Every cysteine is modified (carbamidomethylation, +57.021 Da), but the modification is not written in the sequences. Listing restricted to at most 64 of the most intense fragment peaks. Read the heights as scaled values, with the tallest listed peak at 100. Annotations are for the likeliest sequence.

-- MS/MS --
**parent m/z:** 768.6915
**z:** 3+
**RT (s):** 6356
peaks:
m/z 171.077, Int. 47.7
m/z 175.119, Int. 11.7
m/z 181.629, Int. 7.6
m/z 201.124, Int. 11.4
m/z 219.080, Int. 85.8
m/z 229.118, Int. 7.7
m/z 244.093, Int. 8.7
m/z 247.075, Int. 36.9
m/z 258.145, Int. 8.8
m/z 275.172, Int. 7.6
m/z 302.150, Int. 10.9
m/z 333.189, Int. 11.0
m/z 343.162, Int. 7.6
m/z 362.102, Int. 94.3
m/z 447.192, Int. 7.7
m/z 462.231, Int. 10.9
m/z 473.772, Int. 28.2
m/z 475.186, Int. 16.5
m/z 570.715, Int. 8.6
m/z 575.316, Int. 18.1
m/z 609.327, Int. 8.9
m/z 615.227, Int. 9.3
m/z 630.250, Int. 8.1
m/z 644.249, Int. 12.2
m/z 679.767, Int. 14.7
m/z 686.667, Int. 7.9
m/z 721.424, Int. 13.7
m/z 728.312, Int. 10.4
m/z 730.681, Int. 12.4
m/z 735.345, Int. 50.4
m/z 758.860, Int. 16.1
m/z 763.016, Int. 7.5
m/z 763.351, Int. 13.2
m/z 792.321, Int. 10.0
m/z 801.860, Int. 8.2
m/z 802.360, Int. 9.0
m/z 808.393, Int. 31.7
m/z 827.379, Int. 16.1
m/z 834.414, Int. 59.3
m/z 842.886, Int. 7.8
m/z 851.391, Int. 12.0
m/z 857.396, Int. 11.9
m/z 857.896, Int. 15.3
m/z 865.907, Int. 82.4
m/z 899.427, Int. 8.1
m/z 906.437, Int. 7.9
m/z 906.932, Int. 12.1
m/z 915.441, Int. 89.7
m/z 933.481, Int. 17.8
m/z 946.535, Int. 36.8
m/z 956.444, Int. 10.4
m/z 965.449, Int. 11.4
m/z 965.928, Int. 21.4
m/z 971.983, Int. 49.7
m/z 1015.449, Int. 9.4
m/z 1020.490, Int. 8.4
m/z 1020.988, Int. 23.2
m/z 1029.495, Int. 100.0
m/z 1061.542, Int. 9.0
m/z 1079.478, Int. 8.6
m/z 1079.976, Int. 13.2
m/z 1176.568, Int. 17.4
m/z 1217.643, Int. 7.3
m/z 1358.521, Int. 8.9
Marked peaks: 275.172 [y2 +QK]; 721.424 [y6]; 946.535 [y8 +PQ]; 473.772 [y8 2+]; 758.860 [y13 2+]; 808.393 [y14 2+ +V]; 865.907 [y15 2+ +D]; 915.441 [y16 2+ +V]; 971.983 [y17 2+ +L]; 1029.495 [y18 2+ +D]; 686.667 [y18 3+]; 247.075 [b2 +DM]; 362.102 [b3 +D]; 475.186 [b4 +L]; 1358.521 [b12]; 258.145 [y2-NH3]; 857.396 [y15-NH3 2+]; 906.437 [y16-H2O 2+]; 906.932 [y16-NH3 2+]; 1020.490 [y18-H2O 2+]; 1020.988 [y18-NH3 2+]; 219.080 [a2]; 447.192 [a4]; 763.016 [parent-NH3 3+]; 201.124 [internal DL-CO]; 229.118 [internal DL]; 763.351 [parent-NH3 3+ 13C]; 857.896 [y15-NH3 2+ 13C]
Putative IDs:
1. DMDLVDVNEAFAPQYLAVQK and a calcium ion in place of two protons (+37.947 Da), position not fixed by the fragments 0.40
Neutral mass: 2303.053 Da

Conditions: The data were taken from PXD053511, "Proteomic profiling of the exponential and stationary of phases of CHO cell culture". The biological material was derived from Cricetulus griseus. Digestion enzyme: trypsin. Acquisition details: instrument Orbitrap Eclipse, fragmentation HCD.